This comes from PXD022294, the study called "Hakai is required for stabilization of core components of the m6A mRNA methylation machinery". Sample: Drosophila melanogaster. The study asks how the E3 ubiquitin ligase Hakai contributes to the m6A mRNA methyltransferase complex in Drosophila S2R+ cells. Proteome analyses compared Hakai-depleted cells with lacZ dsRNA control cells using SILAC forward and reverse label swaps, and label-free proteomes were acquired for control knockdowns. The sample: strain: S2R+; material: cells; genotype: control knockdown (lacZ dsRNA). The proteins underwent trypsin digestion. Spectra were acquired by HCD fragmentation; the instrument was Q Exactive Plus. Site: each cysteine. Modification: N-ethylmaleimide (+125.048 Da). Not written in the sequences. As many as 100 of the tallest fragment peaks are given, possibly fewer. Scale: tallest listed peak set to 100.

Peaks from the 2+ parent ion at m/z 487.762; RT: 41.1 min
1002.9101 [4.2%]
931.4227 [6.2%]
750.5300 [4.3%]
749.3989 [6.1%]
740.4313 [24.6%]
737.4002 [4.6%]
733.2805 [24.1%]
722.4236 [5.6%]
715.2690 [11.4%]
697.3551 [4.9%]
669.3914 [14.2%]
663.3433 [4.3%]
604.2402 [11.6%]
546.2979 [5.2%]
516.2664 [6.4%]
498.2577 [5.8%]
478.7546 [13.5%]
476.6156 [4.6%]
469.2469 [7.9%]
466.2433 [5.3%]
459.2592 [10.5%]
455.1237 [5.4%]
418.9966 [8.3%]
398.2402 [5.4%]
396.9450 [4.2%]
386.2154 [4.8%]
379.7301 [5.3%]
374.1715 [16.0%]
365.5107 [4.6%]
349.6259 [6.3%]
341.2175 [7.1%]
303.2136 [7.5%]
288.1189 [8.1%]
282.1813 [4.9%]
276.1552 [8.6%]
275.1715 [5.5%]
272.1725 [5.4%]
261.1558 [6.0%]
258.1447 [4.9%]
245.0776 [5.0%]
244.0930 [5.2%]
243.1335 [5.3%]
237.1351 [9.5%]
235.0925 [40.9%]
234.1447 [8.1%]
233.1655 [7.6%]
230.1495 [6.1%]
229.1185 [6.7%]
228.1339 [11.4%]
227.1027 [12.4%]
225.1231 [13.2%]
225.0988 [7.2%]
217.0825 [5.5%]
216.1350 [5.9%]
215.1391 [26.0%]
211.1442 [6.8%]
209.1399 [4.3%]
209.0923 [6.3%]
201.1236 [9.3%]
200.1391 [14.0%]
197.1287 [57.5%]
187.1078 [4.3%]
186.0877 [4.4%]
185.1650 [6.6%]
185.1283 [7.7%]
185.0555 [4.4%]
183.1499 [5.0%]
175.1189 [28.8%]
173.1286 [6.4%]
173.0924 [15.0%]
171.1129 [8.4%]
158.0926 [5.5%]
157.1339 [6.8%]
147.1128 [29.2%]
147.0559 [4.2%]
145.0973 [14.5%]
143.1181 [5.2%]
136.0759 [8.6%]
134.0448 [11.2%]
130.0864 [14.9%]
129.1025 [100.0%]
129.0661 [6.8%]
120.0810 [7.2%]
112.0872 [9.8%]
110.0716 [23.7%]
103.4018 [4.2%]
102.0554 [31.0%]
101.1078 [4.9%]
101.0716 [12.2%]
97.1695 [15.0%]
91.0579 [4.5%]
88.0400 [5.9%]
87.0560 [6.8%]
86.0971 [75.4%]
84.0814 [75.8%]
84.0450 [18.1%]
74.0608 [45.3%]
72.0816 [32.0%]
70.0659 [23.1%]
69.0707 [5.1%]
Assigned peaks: 134.0448 -> y1 | 235.0925 -> y2 | 516.2664 -> y5 | 230.1495 -> b2 | 459.2592 -> b5 | 669.3914 -> b7 | 740.4313 -> b8 | 217.0825 -> y2-H2O | 288.1189 -> y3-H2O | 498.2577 -> y5-H2O | 722.4236 -> b8-H2O | 101.1078 -> a1 | 478.7546 -> prec-H2O(2+) | 282.1813 -> PLA internal | 70.0659 -> immonium P | 74.0608 -> immonium T | 84.0814 -> immonium K-NH3 | 86.0971 -> immonium L/I | 88.0400 -> immonium D
Best match: KTGATPLATD (very strong, 99%)
Modifications: none
Backbone bonds with an ion: 5 of 9
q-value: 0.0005
Protein match: Vacuolar protein sorting-associated protein 26 (Vps26, Q9W552)
Species: Drosophila melanogaster
Observed mass: 973.509 Da
Order not fixed by the main ion series: K1-T2, G3-T5, P6-L7